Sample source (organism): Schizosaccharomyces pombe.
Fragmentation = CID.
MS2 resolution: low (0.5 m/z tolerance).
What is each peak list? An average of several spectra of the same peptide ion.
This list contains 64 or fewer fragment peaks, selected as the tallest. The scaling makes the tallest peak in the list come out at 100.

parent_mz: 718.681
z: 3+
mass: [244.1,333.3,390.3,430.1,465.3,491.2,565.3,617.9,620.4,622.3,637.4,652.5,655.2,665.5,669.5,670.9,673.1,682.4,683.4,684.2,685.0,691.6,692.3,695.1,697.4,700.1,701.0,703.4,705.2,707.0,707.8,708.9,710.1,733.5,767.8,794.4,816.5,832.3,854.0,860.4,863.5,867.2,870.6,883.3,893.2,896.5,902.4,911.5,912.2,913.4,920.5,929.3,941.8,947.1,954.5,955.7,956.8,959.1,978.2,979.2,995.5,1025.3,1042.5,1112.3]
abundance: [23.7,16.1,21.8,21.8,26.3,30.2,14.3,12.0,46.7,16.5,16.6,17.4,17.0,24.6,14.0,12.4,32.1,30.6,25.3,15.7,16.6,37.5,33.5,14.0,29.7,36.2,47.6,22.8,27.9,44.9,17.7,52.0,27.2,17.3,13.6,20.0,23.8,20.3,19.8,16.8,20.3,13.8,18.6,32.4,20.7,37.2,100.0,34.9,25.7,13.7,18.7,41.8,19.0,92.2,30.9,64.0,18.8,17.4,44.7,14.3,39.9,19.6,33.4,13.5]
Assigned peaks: 333.3 (y_3 +SVK); 390.3 (y_4 +G); 491.2 (y_5 +T); 620.4 (y_6 +E); 733.5 (y_7 +L); 896.5 (y_8 +Y); 920.5 (y_17(2+)); 244.1 (b_2 +NE); 430.1 (b_4 +AD); 816.5 (b_8); 929.3 (b_9 +I); 1042.5 (b_10 +L); 565.3 (b_11(2+) +S); 767.8 (b_14(2+) +EYL); 832.3 (b_15(2+) +E); 883.3 (b_16(2+) +T); 911.5 (b_17(2+) +G); 902.4 (b_17-H2O(2+)); 995.5 (b_19-H2O(2+))
Candidate sequences:
1) NEADPAM(ox)AILSEYLETGSVK [almost certain, 99%]
Chemical formula: C92H148N22O35S; Calculated monoisotopic mass: 2153.0198 Da; Cleavages seen: 13 of 19; Protein match: 26S proteasome regulatory subunit rpn1 (rpn1, P87048); Position in protein: 456-475; Taxon: Schizosaccharomyces pombe; Order not shown by the fragments: N1-E2, P5-A8, S18-K20